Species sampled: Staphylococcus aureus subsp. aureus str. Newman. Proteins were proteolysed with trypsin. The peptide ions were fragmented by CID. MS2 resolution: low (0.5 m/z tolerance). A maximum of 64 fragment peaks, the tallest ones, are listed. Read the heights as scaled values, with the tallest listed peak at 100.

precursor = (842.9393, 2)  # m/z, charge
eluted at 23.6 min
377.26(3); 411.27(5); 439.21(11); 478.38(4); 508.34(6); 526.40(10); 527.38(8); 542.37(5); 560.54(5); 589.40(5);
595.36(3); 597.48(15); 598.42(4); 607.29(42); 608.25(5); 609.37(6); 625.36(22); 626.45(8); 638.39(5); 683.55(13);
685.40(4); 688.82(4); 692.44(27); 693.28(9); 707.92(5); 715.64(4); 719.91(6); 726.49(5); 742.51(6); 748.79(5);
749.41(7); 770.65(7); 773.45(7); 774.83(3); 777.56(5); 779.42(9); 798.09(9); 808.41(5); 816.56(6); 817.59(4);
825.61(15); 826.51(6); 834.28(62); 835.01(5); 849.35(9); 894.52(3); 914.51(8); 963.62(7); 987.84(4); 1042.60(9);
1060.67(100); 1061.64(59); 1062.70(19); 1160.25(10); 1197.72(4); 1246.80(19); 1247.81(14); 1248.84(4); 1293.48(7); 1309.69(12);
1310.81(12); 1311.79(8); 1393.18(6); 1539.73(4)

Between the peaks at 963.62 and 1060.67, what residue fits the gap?
Measured gap 97.05 versus residue mass 97.05: a match to proline (P).

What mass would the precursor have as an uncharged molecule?
Using (m/z − 1.00728) × 2, the mass is 1683.864 Da.

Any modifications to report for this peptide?
Yes, the peptide bears carbamidomethylation on C9.

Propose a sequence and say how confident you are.
  STLHSVPDC[Carbamidomethyl]QAITKK (99%)

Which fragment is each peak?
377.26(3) unknown; 411.27(5) a4; 439.21(11) b4; 478.38(4) unknown; 508.34(6) b5-H2O; 526.40(10) b5; 527.38(8) unknown; 542.37(5) y5-H2O; 560.54(5) y5; 589.40(5) unknown;
595.36(3) unknown; 597.48(15) a6; 598.42(4) unknown; 607.29(42) b6-H2O; 608.25(5) b6-H2O iso1; 609.37(6) unknown; 625.36(22) b6; 626.45(8) b6 iso1; 638.39(5) unknown; 683.55(13) y12-H2O++;
685.40(4) unknown; 688.82(4) unknown; 692.44(27) y12++; 693.28(9) unknown; 707.92(5) unknown; 715.64(4) unknown; 719.91(6) unknown; 726.49(5) unknown; 742.51(6) unknown; 748.79(5) unknown;
749.41(7) unknown; 770.65(7) unknown; 773.45(7) unknown; 774.83(3) unknown; 777.56(5) unknown; 779.42(9) unknown; 798.09(9) unknown; 808.41(5) unknown; 816.56(6) unknown; 817.59(4) unknown;
825.61(15) unknown; 826.51(6) unknown; 834.28(62) parent-H2O++; 835.01(5) unknown; 849.35(9) unknown; 894.52(3) unknown; 914.51(8) unknown; 963.62(7) y8; 987.84(4) unknown; 1042.60(9) y9-H2O;
1060.67(100) y9; 1061.64(59) y9 iso1; 1062.70(19) unknown; 1160.25(10) unknown; 1197.72(4) unknown; 1246.80(19) y11; 1247.81(14) y11 iso1; 1248.84(4) unknown; 1293.48(7) unknown; 1309.69(12) b12;
1310.81(12) unknown; 1311.79(8) unknown; 1393.18(6) unknown; 1539.73(4) unknown

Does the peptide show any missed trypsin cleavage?
1 (after K14).